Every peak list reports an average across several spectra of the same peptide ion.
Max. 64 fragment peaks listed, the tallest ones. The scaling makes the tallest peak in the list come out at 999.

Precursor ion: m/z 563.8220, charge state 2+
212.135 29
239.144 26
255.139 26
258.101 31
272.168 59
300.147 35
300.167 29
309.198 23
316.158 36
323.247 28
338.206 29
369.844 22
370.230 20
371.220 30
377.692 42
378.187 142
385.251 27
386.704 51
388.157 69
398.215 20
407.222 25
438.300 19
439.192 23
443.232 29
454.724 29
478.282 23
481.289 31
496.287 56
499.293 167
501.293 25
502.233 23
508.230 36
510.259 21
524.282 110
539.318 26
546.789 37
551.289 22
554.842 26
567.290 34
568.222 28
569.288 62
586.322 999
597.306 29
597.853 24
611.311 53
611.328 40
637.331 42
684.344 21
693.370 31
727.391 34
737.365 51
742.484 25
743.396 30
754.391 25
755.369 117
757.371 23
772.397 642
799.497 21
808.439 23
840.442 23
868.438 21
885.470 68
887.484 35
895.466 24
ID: QIIWSNLPR
Certainty: high
Other candidates: none
Mods: none; Molecular formula: C52H83N15O13; Explained intensity: 67%; Order not fixed by the main ion series: Q1-I2, P8-R9
Peak identities: 255.139 y2-NH3, 272.168 y2, 300.167 int(IW), 338.206 b3-NH3, 377.692 y6-H2O 2+, 378.187 y6-NH3 2+, 385.251 y3, 386.704 y6 2+, 388.157 int(WSN), 481.289 y4-H2O, 499.293 y4, 524.282 b4-NH3, 586.322 y5, 611.311 b5-NH3, 754.391 y6-H2O, 755.369 y6-NH3, 772.397 y6, 885.470 y7

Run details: The sample derives from Zea mays. The fragmentation method was CID.